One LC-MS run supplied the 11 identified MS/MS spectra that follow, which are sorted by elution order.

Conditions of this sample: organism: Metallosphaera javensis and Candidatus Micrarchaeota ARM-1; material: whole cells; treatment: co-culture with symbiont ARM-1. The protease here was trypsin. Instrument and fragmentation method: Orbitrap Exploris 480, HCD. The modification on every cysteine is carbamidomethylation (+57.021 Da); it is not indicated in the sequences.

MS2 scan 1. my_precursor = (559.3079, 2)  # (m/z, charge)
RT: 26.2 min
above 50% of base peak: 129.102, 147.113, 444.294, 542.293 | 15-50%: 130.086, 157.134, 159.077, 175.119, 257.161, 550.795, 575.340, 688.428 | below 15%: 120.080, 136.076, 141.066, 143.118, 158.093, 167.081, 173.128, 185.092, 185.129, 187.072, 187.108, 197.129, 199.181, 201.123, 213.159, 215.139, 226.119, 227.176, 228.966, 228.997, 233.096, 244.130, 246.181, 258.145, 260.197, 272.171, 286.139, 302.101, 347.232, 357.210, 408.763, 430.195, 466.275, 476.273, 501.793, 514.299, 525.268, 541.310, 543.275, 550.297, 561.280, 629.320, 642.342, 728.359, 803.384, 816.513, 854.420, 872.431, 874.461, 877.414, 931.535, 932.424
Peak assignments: y1-H2O 129.102 | y1 147.113 | y1-NH3 130.086 | y6 688.428 | a2 159.077 | y5 575.340 | p-NH3++ 550.795 | y3 347.232 | b2 187.072 | y9++ 501.793 | b5 543.275 | y8++ 466.275 | p-H2O++ 550.297 | y8 931.535 | y2 246.181 | y7++ 408.763 | b6 642.342 | b8 872.431 | y4 476.273 | int. DKI 357.210 | y7 816.513 | b8-H2O 854.420 | b4 430.195 | b5-H2O 525.268 | b3 302.101
Peptide call: DADKIVETVK (prob. 99%)

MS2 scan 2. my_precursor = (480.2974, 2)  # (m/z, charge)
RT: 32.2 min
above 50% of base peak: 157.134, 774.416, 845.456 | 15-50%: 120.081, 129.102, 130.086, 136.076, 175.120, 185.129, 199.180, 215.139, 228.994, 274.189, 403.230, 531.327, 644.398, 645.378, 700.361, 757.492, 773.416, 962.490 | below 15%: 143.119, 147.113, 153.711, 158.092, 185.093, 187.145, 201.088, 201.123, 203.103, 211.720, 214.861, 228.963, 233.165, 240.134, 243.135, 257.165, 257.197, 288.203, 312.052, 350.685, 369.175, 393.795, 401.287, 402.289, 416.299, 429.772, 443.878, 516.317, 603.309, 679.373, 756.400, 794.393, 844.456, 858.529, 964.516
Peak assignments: y1 175.120 | y5 644.398 | y4 531.327 | y6 757.492 | y2 288.203 | y7++ 429.772 | y1-NH3 158.092 | b2-H2O 185.093 | y7 858.529 | b2 203.103 | y3 416.299 | y4-H2O++ 257.165
Peptide call: TTLLDKIR (prob. 99%)

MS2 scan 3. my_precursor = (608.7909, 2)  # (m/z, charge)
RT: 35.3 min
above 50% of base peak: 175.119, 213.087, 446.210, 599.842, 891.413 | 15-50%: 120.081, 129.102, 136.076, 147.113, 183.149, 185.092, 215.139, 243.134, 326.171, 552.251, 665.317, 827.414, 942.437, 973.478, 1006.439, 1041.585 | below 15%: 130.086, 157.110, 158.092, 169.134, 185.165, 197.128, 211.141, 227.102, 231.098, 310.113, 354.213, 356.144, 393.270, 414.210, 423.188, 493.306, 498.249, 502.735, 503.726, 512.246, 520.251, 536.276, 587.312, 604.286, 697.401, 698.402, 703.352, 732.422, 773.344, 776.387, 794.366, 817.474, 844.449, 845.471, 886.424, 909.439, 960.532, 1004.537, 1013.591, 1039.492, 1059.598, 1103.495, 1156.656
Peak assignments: y7 891.413 | y7++ 446.210 | y7-CH4SO 827.414 | y1-H2O 129.102 | y8 1006.439 | y9++ 552.251 | a2 183.149 | b3 326.171 | y1 147.113 | y8-CH4SO 942.437 | y5 665.317 | y6 794.366 | y9 1103.495 | y3 423.188 | y9-CH4SO++ 520.251 | y7-CH4SO++ 414.210 | y4 536.276 | b2 211.141 | y9-CH4SO 1039.492 | y1-NH3 130.086 | int. PEE 356.144 | y8++ 503.726 | b7-H2O 776.387
Peptide call: LPDPEEIM[Oxidation]EK (prob. 99%)

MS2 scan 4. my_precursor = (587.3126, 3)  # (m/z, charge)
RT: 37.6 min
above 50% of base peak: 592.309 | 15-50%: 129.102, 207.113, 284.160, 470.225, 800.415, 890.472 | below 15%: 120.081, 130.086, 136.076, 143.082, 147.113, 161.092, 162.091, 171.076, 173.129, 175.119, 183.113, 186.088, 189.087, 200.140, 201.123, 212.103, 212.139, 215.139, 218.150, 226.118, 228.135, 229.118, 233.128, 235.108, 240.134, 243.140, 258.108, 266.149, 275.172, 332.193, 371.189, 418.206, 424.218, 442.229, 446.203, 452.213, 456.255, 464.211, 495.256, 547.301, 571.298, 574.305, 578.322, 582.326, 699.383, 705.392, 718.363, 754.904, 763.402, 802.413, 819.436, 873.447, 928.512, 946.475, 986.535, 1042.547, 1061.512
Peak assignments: a2 207.113 | y7 800.415 | y1-H2O 129.102 | imm F 120.081 | y1 147.113 | y2 218.150 | y1-NH3 130.086 | y2-NH3 201.123 | y9 1042.547 | b2 235.108 | y13-NH3++ 754.904 | y10++ 578.322 | y8 928.512 | y12++ 699.383 | y2-H2O 200.140
Peptide call: SFQELINKPEVQEAK (prob. 99%)

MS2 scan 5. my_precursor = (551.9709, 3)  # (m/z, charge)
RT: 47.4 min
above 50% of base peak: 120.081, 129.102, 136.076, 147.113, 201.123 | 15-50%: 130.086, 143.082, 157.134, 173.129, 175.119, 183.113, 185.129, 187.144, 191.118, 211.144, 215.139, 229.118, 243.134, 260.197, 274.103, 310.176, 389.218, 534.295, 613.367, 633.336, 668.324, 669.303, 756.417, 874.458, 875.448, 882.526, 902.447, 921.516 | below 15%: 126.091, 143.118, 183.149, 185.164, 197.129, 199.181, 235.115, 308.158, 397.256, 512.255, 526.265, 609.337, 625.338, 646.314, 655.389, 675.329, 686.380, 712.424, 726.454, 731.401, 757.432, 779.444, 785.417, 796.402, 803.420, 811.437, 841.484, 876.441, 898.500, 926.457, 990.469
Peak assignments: y1-H2O 129.102 | y1 147.113 | b2 143.082 | y1-NH3 130.086 | y8 882.526 | y14++ 756.417 | y2 260.197 | y12++ 655.389 | y6 712.424 | y3 397.256
Peptide call: AASDALDKGLMAIHIK (prob. 90%)

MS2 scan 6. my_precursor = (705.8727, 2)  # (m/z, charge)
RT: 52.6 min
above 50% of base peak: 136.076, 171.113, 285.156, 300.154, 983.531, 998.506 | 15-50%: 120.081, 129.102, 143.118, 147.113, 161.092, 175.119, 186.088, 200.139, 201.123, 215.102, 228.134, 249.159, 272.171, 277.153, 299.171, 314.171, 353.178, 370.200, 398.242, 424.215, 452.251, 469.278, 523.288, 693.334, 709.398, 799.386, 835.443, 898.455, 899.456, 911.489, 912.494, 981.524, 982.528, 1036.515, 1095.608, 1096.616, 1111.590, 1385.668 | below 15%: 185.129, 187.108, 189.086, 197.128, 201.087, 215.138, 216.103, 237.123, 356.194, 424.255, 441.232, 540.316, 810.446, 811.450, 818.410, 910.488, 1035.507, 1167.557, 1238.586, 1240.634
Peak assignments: imm Y 136.076 | y9 998.506 | b2 171.113 | b3 300.154 | y1 175.119 | imm F 120.081 | int. AEI 314.171 | y8 835.443 | a2 143.118 | y10 1111.590 | y11 1240.634 | y8-NH3 818.410
Peptide call: VAEIYQGTGIFGR (prob. 90%)

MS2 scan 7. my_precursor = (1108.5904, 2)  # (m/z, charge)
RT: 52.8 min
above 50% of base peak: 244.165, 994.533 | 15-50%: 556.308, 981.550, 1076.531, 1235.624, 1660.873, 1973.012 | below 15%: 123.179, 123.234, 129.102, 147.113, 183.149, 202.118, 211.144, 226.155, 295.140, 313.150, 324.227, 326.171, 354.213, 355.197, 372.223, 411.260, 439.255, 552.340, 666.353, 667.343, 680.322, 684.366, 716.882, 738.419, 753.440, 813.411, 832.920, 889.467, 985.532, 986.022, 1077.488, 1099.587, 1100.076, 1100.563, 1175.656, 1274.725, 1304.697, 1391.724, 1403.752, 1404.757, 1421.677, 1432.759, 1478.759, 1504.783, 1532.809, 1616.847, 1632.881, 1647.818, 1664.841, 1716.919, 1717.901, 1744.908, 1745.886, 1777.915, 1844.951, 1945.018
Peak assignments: y17++ 994.533 | y2 244.165 | y5 556.308 | b14 1660.873 | y11 1235.624 | b17 1973.012 | b8 981.550 | y14 1664.841 | b4 439.255 | y2-H2O 226.155 | int. PL 211.144 | b5 552.340 | int. PLIWSR 753.440 | b13 1532.809 | b3 326.171 | int. QPS 313.150 | y13 1478.759 | y1-H2O 129.102 | y17-NH3++ 986.022 | p-NH3++ 1100.076 | y3-NH3 355.197 | a17 1945.018 | y1 147.113 | int. QPS-H2O 295.140 | int. PLI 324.227 | a14 1632.881 | int. PL-CO 183.149 | y3-H2O 354.213 | b16 1844.951 | b6 738.419 | a4 411.260 | y14++ 832.920 | y6-NH3 667.343 | y14-NH3 1647.818 | y15 1777.915 | y6 684.366 | p-H2O++ 1099.587 | y7 813.411 | int. PPVEEQ 680.322 | y12 1391.724 | y15++ 889.467 | b10 1175.656 | y3 372.223 | y17-H2O++ 985.532 | b11 1274.725 | y6-H2O 666.353
Peptide call: LDPLIWSRPPVEEQPSQPK (prob. 99%)

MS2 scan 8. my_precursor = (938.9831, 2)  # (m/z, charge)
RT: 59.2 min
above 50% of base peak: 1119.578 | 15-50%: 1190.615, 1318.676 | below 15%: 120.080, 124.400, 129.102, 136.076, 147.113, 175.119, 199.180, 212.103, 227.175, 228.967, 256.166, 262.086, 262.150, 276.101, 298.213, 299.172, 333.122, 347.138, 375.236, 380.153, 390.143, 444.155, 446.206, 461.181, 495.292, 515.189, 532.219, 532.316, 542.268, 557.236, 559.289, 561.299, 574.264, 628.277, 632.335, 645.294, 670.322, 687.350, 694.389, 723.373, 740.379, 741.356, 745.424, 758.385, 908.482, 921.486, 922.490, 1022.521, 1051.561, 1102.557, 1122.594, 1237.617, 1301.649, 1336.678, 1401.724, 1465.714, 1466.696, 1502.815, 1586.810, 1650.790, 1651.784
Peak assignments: y10 1119.578 | y11 1190.615 | y12 1318.676 | y6 632.335 | a2 199.180 | y5 561.299 | b2 227.175 | y7 745.424 | int. NM[Oxidation] 262.086 | y12-NH3 1301.649 | y1 175.119 | int. ANM[Oxidation]Q 461.181 | y13 1465.714 | y2 262.150 | y3 375.236 | y15 iso1 1651.784 | y8 908.482 | imm Y 136.076 | int. ANM[Oxidation] 333.122 | b5 559.289 | b7-NH3 741.356 | b7 758.385 | int. NM[Oxidation]Q 390.143 | y9 1022.521 | int. M[Oxidation]Q 276.101 | b6-NH3 670.322 | b6 687.350 | y10-NH3 1102.557 | y15 1650.790 | int. PN 212.103 | int. LAN 299.172 | int. M[Oxidation]QA 347.138 | b5-NH3 542.268 | int. LANM[Oxidation] 446.206 | b3 298.213 | b7-CH4SO 694.389 | b5-CH4SO 495.292 | b7-H2O 740.379
Peptide call: ILANM[Oxidation]QAPNYLAGEISR (prob. 99%)

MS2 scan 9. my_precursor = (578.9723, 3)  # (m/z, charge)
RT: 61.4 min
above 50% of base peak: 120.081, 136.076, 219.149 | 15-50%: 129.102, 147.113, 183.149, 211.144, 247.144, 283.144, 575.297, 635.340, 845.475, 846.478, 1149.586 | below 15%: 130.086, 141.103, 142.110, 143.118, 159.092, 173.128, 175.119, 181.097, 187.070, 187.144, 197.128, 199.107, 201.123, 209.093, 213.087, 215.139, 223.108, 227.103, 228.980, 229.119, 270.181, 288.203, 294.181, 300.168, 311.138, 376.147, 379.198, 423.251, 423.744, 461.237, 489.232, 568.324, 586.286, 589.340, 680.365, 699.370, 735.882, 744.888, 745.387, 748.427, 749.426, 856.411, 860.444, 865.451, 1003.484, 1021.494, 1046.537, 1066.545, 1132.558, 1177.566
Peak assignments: imm F 120.081 | a2 219.149 | y9 1149.586 | y9++ 575.297 | b2 247.144 | y1 147.113 | y1-H2O 129.102 | y2 294.181 | y1-NH3 130.086 | y11++ 680.365 | y12-H2O++ 735.882 | imm W 159.092 | y12++ iso1 745.387 | y12++ 744.888 | y9-NH3 1132.558
Peptide call: FVEPIPGRVEWMFK (prob. 90%)

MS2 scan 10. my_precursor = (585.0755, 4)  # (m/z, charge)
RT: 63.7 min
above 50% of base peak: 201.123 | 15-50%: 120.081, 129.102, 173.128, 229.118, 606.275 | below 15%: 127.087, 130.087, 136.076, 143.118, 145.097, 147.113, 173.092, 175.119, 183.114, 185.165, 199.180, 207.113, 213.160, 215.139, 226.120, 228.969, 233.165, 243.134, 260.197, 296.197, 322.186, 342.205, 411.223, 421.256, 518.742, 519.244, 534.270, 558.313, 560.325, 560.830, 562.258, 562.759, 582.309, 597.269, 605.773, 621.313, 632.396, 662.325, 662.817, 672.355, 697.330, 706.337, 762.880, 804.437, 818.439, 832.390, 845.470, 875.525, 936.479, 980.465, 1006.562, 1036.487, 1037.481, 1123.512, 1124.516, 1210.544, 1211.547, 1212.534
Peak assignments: y1-H2O 129.102 | b2 173.092 | a2 145.097 | y1 147.113 | y1-NH3 130.087 | y9 1006.562 | y15++ 845.470 | y6 632.396 | y8 875.525 | y2 260.197 | y10++ iso1 560.830 | y10++ 560.325
Peptide call: ATPQHLSQLLELMDKGTITIK (prob. 90%)

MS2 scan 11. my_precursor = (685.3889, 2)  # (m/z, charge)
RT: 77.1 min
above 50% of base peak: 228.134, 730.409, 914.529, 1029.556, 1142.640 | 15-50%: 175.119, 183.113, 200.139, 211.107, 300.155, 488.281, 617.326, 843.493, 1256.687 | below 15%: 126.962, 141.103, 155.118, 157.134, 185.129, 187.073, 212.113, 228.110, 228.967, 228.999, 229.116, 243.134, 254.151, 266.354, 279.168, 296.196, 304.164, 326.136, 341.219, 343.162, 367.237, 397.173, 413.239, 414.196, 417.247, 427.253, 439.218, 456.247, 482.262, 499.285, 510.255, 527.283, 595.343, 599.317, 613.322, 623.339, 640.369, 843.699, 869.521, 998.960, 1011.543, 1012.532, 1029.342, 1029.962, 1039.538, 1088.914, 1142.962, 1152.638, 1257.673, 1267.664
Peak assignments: b2 228.134 | y9 1029.556 | y10 1142.640 | y6 730.409 | y8 914.529 | y7 843.493 | y5 617.326 | a2 200.139 | y4 488.281 | y11 1256.687 | b2-NH3 211.107 | y1 175.119 | int. IDA 300.155 | int. NIDA 414.196 | b5 527.283 | int. NID 343.162 | b5-NH3 510.255 | b4-NH3 439.218 | int. IDAL 413.239 | b3 341.219 | y3 417.247 | b6 640.369 | b4 456.247 | int. ID 229.116 | y5-H2O 599.317 | y2 304.164 | b6-NH3 623.339 | a5 499.285 | y9-H2O 1011.543 | y9-NH3 1012.532 | int. IE 243.134 | int. AL 185.129 | int. DA 187.073 | int. ALIE 427.253 | int. AL-CO 157.134 | b2-NH3 iso1 212.113
Peptide call: INIDALIEALER (prob. 99%)